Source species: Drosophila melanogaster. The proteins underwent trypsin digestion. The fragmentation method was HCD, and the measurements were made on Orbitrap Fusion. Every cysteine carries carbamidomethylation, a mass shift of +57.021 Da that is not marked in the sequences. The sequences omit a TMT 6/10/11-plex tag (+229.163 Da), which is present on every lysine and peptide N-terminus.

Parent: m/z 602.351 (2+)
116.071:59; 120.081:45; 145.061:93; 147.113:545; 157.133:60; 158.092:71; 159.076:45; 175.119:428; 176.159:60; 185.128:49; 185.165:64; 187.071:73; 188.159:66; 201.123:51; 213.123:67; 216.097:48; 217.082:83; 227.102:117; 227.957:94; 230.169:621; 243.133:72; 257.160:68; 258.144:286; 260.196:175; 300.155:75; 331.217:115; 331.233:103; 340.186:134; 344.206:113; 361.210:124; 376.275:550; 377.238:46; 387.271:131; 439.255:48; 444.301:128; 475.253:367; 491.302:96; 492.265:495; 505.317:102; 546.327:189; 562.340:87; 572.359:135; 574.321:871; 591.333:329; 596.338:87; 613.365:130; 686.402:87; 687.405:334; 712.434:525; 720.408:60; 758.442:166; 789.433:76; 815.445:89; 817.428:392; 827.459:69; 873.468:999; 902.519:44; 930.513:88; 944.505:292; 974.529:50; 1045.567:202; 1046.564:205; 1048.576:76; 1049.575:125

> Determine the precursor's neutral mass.
1202.687 Da. Working: subtract the proton mass 1.00728 from the m/z, then multiply by 2.

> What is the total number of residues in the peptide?
The peptide has 8 residues.

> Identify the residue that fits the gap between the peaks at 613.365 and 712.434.
A difference of 99.069 is observed; it matches valine (V), residue mass 99.068.

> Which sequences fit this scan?
FDVPELVR - confident, 99%

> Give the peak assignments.
120.081 [immonium F], 158.092 [y(1)-17], 175.119 [y(1)], 230.169 [intact tag], 257.160 [y(2)-17], 340.186 [internal PEL], 377.238 [b(1)], 387.271 [y(3)], 439.255 [internal VPEL], 492.265 [b(2)], 591.333 [b(3)], 596.338 [y(5)-17], 613.365 [y(5)], 712.434 [y(6)], 789.433 [a(5)], 817.428 [b(5)], 827.459 [y(7)], 902.519 [a(6)], 930.513 [b(6)]

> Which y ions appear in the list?
y1, y3, y5, y6 and y7.